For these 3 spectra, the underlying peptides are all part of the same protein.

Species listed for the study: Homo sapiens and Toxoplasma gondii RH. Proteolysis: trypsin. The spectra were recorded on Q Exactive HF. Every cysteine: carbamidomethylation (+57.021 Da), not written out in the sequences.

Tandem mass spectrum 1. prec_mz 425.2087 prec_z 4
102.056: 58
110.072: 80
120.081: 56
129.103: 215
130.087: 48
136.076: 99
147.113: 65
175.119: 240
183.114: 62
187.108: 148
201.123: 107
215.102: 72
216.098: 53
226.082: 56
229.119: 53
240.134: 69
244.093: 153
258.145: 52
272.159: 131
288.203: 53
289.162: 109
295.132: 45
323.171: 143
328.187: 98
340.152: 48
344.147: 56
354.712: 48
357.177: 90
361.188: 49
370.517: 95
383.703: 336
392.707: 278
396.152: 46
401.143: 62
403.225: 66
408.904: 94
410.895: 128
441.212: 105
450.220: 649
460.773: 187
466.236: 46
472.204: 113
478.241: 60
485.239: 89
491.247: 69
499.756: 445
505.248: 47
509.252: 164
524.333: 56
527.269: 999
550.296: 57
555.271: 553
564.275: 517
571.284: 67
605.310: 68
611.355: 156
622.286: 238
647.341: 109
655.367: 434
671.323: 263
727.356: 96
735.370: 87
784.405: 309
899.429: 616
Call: NEIDVEVDEKTHNR
Estimated confidence: confident
Ions assigned:
* 527.269 = y4
* 450.220 = y7++
* 899.429 = y7
* 555.271 = y9-H2O++
* 564.275 = y9++
* 499.756 = y8++
* 655.367 = y5
* 383.703 = y6-H2O++
* 784.405 = y6
* 392.707 = y6++
* 671.323 = y11++
* 175.119 = y1
* 244.093 = b2
* 187.108 = int DV-CO
* 472.204 = b4
* 289.162 = y2
* 201.123 = int ID-CO
* 441.212 = y7-H2O++
* 328.187 = y5++
* 357.177 = b3
* 110.072 = immonium H
* 215.102 = int DV
* 240.134 = int EK-H2O
* 102.056 = immonium E
* 226.082 = b2-H2O
* 344.147 = int DVE
* 216.098 = a2
* 229.119 = int ID
* 258.145 = int EK
* 340.152 = b3-NH3

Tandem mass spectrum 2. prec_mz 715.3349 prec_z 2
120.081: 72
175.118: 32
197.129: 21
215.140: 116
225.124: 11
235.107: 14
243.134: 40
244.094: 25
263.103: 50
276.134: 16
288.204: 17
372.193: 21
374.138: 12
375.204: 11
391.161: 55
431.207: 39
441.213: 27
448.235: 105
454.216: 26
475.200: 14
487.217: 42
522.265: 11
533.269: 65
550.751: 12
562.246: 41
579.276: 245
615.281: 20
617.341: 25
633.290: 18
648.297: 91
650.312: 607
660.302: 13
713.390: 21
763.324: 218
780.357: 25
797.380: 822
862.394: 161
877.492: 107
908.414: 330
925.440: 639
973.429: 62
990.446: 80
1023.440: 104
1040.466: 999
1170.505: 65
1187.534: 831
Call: ELFDQFAMCIR
Estimated confidence: confident
Ions assigned:
* 1040.466 = y8
* 1187.534 = y9
* 797.380 = y6
* 925.440 = y7
* 650.312 = y5
* 908.414 = y7-NH3
* 579.276 = y4
* 763.324 = b6-NH3
* 215.140 = a2
* 448.235 = y3
* 1023.440 = y8-NH3
* 120.081 = immonium F
* 1170.505 = y9-NH3
* 391.161 = int FDQ
* 263.103 = int FD
* 487.217 = b4-H2O
* 562.246 = y4-NH3
* 243.134 = b2
* 431.207 = y3-NH3
* 175.118 = y1
* 244.094 = int DQ
* 780.357 = b6
* 372.193 = b3-H2O
* 615.281 = b5-H2O
* 633.290 = b5
* 288.204 = y2
* 276.134 = int QF
* 235.107 = int FD-CO
* 225.124 = b2-H2O

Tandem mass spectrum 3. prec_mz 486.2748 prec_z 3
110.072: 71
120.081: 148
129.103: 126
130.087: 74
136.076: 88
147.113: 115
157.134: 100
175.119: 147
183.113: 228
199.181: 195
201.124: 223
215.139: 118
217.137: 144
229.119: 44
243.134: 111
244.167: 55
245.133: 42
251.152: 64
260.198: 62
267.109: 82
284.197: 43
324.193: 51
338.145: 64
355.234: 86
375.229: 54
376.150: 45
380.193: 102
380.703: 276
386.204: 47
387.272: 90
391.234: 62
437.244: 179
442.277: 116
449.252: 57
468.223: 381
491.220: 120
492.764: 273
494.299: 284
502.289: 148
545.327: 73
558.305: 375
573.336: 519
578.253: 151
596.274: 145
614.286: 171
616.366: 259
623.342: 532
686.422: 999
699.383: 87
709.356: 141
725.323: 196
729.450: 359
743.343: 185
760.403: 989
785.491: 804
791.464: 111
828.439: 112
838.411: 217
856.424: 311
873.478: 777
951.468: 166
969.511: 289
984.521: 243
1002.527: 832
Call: EVLLELHESFLK
Estimated confidence: confident
Ions assigned:
* 760.403 = y6
* 1002.527 = y8
* 873.478 = y7
* 623.342 = y5
* 558.305 = y9++
* 494.299 = y4
* 380.703 = y6++
* 492.764 = y8-H2O++
* 984.521 = y8-H2O
* 201.124 = a2
* 437.244 = y7++
* 120.081 = immonium F
* 129.103 = y1-H2O
* 215.139 = int LE-CO
* 147.113 = y1
* 243.134 = int LE
* 380.193 = int ELH
* 267.109 = int HE
* 130.087 = y1-NH3
* 110.072 = immonium H
* 251.152 = int LH
* 260.198 = y2
* 324.193 = b3-H2O
* 229.119 = b2

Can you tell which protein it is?
Hexokinase (HXK, Q969A8, Toxoplasma gondii).

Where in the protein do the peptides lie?
EVLLELHESFLK (28-39), ELFDQFAMCIR (133-143), NEIDVEVDEKTHNR (289-302).

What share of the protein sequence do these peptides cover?
37 of 468 residues, which is 8%.